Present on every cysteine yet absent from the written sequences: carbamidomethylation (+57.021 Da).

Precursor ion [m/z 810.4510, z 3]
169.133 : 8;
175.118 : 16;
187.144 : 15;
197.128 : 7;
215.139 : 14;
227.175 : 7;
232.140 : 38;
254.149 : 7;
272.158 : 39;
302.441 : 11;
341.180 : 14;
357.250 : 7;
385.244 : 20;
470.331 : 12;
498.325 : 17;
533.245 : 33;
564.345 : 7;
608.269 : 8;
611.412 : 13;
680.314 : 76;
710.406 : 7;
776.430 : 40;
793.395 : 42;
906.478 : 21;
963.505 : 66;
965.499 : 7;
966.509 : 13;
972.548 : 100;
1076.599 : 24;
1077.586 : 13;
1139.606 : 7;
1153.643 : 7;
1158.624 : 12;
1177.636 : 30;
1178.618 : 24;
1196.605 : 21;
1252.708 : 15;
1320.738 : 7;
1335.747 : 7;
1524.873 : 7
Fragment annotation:
- 175.118: y1 +R
- 232.140: y2 +G
- 533.245: y4 +WD
- 680.314: y5 +F
- 793.395: y6 +L
- 906.478: y7 +L
- 963.505: y8 +G
- 1076.599: y9 +I
- 1177.636: y10 +T
- 966.509: y17 2+
- 272.158: b3 +TGL
- 385.244: b4 +L
- 498.325: b5 +L
- 611.412: b6 +L
- 1153.643: b11
- 1252.708: b12 +V
- 254.149: b3-H2O
- 1335.747: b13-H2O
- 357.250: a4
- 470.331: a5
- 187.144: int TI-CO
- 197.128: int TI-H2O
- 215.139: int TI
- 227.175: int LL
- 341.180: int PDK
Candidate: TGLLLLSDPDKVTIGLLFWDGR (98%)
PTMs: none; Molecular formula: C113H181N27O32; Theoretical neutral mass: 2428.3366 Da; Matched intensity: 67%; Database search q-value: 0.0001; From protein: Inter-alpha-trypsin inhibitor heavy chain H4 (ITIH4, Q14624); Protein positions: 832-853; Organism: Homo sapiens; Order not shown by the fragments: T1-L3, S7-K11, W19-D20

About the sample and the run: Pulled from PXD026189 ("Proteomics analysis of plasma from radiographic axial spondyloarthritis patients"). Species sampled: Homo sapiens. Sample details: material: depleted plasma; treatment: adalimumab; clinical group: axial spondyloarthritis, responder. Proteins were digested with trypsin. Instrument | Q Exactive HF.